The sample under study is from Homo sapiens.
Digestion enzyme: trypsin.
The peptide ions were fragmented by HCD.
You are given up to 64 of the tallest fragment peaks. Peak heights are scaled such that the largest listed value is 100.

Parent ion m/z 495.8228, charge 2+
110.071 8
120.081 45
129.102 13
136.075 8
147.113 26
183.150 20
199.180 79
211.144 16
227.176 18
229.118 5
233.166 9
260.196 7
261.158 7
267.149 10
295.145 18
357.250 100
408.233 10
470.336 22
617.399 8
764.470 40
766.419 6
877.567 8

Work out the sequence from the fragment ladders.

Precursor record: m/z 495.8228 | charge 2+ | neutral mass 989.631 Da.

y ladder, read from the C-terminal end, beginning with water plus a proton (19.018):
y1 147.113: +128.095 = K
y2 260.196: +113.083 = L/I
y3 357.250: +97.054 = P
y4 470.336: +113.086 = L/I
y5 617.399: +147.063 = F
y6 764.470: +147.071 = F
y7 877.567: +113.097 = L/I
Spacing between the final y ion and MH+: 113.07 = L/I

The matched sequence, IIFFLPLK, has a theoretical mass of 989.631 Da. The steps do not tell L from I, so the letters chosen there are not shown by the ladders.

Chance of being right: 99%
Labelled peaks:
| m/z | ion |
|---|---|
| 147.11 | y1 |
| 260.20 | y2 |
| 357.25 | y3 |
| 470.34 | y4 |
| 617.40 | y5 |
| 764.47 | y6 |
| 877.57 | y7 |
| 227.18 | b2 |
| 129.10 | y1-H2O |
| 199.18 | a2 |
| 183.15 | LP-CO internal |
| 211.14 | LP internal |
| 233.17 | IF-CO internal |
| 261.16 | IF internal |
| 267.15 | FF-CO internal |
| 295.15 | FF internal |
| 120.08 | immonium F |